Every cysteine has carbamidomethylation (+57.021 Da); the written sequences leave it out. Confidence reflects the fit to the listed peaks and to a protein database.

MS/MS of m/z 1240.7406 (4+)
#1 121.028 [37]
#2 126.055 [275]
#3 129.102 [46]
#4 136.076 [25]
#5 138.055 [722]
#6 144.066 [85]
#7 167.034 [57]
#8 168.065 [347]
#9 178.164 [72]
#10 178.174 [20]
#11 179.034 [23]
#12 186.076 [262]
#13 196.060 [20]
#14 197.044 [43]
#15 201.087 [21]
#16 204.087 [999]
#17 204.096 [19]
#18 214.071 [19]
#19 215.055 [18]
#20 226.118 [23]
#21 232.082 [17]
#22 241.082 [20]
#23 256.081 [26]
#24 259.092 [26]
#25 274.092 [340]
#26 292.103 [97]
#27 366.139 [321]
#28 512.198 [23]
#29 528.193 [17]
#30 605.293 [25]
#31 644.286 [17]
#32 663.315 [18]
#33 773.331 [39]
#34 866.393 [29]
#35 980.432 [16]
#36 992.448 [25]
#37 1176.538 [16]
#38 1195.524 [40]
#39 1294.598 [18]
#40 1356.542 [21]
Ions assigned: none
Match: unidentified
Observed mass: 4958.933 Da

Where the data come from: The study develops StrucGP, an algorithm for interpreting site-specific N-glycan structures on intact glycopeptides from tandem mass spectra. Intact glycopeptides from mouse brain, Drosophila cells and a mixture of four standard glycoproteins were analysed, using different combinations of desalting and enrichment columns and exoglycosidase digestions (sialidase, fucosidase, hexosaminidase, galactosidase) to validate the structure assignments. Conditions of this sample: organism: Mus musculus; material: brain; treatment: untreated; extract: C18 desalting, MAX then HILIC glycopeptide enrichment. The proteins were cleaved with trypsin. Data were collected with HCD fragmentation on Orbitrap Fusion Lumos.